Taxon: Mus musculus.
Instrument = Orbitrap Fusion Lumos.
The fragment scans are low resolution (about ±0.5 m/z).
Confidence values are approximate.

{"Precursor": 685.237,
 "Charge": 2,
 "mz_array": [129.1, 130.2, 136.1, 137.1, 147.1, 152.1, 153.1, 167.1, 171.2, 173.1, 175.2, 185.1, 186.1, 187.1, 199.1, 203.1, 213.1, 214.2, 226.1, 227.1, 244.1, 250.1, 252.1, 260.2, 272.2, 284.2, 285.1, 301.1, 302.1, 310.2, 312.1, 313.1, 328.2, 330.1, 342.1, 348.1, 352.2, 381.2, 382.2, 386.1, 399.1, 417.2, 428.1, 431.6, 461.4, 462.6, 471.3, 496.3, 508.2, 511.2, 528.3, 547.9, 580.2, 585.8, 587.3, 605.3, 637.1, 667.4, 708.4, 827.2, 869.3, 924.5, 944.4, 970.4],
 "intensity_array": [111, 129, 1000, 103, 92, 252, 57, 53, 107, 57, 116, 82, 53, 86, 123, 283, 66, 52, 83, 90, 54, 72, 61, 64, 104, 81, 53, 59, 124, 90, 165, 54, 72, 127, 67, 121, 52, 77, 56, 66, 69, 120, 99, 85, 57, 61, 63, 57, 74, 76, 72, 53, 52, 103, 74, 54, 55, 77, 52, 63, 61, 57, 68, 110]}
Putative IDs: none found
Observed mass: 1368.459 Da